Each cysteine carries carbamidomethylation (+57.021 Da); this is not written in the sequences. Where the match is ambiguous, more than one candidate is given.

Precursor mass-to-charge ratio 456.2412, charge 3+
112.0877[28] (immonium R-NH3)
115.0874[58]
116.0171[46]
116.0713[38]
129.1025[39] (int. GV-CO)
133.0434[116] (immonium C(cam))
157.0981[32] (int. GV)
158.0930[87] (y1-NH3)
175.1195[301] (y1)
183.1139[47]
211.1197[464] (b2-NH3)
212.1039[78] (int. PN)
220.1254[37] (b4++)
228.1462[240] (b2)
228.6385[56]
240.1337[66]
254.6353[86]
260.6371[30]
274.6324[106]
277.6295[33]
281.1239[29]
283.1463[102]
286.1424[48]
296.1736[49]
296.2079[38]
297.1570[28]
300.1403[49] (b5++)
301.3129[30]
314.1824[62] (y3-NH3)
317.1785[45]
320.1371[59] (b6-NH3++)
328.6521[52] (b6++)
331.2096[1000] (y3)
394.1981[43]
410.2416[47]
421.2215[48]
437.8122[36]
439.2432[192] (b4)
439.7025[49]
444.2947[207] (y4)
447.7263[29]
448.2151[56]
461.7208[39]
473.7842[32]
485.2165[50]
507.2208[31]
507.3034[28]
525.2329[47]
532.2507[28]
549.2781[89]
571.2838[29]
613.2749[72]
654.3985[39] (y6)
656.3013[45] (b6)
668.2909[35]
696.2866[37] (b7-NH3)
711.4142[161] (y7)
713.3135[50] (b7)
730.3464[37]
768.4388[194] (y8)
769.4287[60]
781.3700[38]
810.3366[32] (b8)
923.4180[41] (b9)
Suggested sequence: ARPNCGGN(-17.03)LLGVR
Confidence: moderate, 75%
Measured neutral mass: 1365.702 Da

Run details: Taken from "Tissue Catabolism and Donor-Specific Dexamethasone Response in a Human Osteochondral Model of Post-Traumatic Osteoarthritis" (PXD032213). The analysed material came from Homo sapiens. Pooled culture medium (50 µL) and cartilage tissue digested with trypsin; nanoLC (EASY-nLC 1000, PepMap C18 25 cm) coupled to Q Exactive HF-X, DDA, label-free top-3 peptide quantification in Proteome Discoverer. Sample conditions: material: articular cartilage; clinical group: normal (Collins grade 0-1); treatment: no treatment; time: 21 days culture; medium: low-glucose phenol red-free DMEM. Enzyme: trypsin. Fragmentation by HCD; spectra measured on Q Exactive HF-X.